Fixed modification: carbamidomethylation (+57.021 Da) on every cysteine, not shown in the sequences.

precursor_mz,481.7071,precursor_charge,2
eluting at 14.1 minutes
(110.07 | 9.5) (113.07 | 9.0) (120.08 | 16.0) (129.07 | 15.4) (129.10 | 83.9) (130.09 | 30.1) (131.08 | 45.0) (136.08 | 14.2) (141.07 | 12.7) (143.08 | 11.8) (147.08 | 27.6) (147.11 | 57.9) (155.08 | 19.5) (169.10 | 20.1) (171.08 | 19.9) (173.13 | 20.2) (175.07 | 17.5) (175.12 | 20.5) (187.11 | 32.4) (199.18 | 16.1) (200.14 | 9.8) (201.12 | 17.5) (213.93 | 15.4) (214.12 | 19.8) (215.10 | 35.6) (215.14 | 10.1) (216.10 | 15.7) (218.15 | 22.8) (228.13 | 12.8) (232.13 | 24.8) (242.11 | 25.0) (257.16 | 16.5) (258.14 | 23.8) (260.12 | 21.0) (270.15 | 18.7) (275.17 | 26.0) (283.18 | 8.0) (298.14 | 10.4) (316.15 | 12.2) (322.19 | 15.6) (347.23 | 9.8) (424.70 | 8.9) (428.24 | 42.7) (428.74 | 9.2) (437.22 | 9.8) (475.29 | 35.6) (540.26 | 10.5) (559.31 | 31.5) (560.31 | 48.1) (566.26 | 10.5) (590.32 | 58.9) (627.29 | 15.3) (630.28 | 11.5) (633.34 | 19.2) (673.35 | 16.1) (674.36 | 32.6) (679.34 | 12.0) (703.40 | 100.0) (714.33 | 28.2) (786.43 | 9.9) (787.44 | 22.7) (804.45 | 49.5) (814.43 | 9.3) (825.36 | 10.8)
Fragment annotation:
175.12 y1+ +R
322.19 y2+ +F
540.26 y4+ +SM
627.29 y5+ +S
714.33 y6+ +S
120.08 imm. F
Candidate peptides:
#1 M(ox)TSSSMFR, probability 90%
Monoisotopic mass: 961.3997 Da
Backbone bonds with an ion: 5 of 7
Taxon: Danio rerio

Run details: Source species: Danio rerio. The sample: material: gastrointestinal tract. Digestion: trypsin. MS instrument: Q Exactive HF | fragmentation: HCD.